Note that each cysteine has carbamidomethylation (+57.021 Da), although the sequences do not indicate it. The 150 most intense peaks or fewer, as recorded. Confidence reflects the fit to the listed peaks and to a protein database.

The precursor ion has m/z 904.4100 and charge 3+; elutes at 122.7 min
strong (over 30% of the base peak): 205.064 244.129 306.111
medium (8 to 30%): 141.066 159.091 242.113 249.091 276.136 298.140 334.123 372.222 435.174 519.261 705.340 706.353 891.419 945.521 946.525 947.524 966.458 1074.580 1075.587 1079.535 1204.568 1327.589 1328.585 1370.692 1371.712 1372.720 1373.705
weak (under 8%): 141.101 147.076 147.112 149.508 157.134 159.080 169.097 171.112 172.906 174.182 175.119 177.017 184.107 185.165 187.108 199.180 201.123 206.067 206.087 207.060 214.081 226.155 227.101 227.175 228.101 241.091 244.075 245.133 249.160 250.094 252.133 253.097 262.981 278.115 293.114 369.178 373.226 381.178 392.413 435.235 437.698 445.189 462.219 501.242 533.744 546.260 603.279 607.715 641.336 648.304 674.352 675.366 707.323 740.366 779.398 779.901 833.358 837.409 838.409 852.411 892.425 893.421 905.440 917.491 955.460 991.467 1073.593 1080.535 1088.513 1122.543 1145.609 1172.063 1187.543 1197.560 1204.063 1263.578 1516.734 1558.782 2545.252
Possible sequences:
1) M(ox)GTPAETFKYEIGTDYWWM(ox)KPQ - 90%
PTMs: oxidation on M1 and oxidation on M19
Share of listed intensity explained: 47%
Bonds covered: 9 of 21
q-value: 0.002
From protein: Peptide ABC transporter substrate-binding protein (B9G79_16565, A0A1Z3NDN3)
Protein's organism: Bdellovibrio bacteriovorus
Order not shown by the fragments: M1-G2, P4-I12, G13-Y16
Marked peaks: 141.07 is b2-CH4SO, 147.08 is y1, 159.09 is Imm-W, 205.06 is b2, 206.07 is b2 iso1, 227.10 is y2-NH3, 242.11 is b3-CH4SO, 244.13 is y2, 245.13 is y2 iso1, 278.12 is a3, 298.14 is PAE internal, 306.11 is b3, 372.22 is y3, 373.23 is y3 iso1, 437.70 is y6-NH3^2, 462.22 is WM(ox)K internal, 519.26 is y4, 641.34 is y5-CH4SO, 674.35 is PAETFK internal, 705.34 is y5, 833.36 is b8-H2O, 891.42 is y6, 892.43 is y6 iso1, 893.42 is y6 iso2, 1263.58 is y10-CH4SO, 1327.59 is y10, 1328.59 is y10 iso1

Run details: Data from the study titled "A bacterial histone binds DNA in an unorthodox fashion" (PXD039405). Recorded for this sample: organism: Bdellovibrio bacteriovorus; material: cells; extract: whole cell extract; method: Q Exactive, HCD, 120 min gradient. The digestion used trypsin. Fragmented by HCD.